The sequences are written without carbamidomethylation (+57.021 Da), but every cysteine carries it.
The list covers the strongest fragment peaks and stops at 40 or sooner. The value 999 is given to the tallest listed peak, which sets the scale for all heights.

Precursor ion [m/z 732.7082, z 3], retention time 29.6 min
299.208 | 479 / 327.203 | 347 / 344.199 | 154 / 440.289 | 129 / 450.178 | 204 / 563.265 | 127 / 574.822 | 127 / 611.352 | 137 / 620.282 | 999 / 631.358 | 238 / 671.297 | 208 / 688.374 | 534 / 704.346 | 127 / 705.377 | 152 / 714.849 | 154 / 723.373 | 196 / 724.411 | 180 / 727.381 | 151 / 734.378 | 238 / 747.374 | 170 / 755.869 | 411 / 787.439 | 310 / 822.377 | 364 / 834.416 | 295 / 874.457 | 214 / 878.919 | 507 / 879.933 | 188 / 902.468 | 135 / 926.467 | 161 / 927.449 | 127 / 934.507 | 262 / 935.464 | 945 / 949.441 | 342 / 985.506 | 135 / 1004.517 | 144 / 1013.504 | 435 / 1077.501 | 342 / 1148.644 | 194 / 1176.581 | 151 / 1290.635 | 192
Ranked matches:
- GLGVLITDHNVQDTLGICDR: 99%
Modifications: only the fixed ones; Chemical formula: C92H154N28O32S; Monoisotopic mass: 2195.1005 Da; Error: +1.0 ppm; Intensity explained: 55%; Cleavages seen: 11 of 19; Source protein: Lipopolysaccharide export system ATP-binding protein LptB (MXAN_1060, Q1DDF2); Taxon: Myxococcus xanthus; Observed mass: 2195.103 Da
Fragment ions: y3 (450.178), y4 (563.265), y5 (620.282), y7 (834.416), y8 (949.441), y9 (1077.501), y10 (1176.581), y14^2 (822.377), y15^2 (878.919), y16^2 (935.464), y18^2 (1013.504), b4 (327.203), b5 (440.289), y16-18^2 (926.467), b14-18^2 (723.373), a4 (299.208)

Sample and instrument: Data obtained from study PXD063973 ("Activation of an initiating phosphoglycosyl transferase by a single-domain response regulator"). Source species: Myxococcus xanthus DK 1622. Conditions of this sample: strain: DK1622 background; material: cells. Peptides were produced with trypsin as the protease. MS/MS on Orbitrap Exploris 480, fragmentation by HCD.